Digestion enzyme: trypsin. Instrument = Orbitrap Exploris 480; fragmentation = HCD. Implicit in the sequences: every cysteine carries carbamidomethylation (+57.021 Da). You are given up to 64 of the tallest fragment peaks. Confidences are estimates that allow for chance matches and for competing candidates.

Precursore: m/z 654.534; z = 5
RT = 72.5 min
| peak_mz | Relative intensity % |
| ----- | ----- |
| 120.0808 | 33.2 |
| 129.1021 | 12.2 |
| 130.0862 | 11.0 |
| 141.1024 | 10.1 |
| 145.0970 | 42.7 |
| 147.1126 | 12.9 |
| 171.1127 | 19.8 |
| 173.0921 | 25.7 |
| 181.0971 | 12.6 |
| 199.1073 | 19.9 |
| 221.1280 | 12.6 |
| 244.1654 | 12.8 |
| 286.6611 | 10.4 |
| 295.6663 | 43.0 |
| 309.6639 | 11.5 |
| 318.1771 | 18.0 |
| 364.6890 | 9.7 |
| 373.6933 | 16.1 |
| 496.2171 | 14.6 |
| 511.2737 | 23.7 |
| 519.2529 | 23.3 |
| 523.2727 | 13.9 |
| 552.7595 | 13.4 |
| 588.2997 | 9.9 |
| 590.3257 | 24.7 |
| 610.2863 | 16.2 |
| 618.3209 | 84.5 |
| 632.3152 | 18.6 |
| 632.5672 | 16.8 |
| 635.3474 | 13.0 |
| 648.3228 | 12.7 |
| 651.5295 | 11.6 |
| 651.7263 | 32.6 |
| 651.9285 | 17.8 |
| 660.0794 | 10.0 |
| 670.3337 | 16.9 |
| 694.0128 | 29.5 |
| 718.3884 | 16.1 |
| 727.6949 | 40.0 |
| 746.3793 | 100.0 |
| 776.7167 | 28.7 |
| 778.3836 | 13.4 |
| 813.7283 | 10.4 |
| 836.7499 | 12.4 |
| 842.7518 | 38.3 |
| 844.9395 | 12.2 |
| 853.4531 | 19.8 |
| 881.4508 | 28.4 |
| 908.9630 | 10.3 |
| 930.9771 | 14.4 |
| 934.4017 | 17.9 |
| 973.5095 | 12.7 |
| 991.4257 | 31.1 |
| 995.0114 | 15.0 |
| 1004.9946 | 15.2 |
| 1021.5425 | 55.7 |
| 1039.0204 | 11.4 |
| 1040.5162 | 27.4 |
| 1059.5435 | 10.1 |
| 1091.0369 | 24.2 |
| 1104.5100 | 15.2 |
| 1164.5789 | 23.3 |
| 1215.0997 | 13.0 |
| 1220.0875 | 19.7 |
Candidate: TALERETTLTNFRNNVQQMPASLSQGHPK
Reliability: 90%
Alternatives: none found
Mods: none
Calculated mass: 3267.6419 Da
Peak labels:
1021.5425 y10
145.0970 a2
120.0808 imm(F)
881.4508 b15^2
173.0921 b2
511.2737 y10^2
1164.5789 b20-17^2
853.4531 y8
632.3152 y12-17^2
995.0114 b17^2
930.9771 b16^2
147.1126 y1
244.1654 y2
129.1021 y1-18
130.0862 y1-17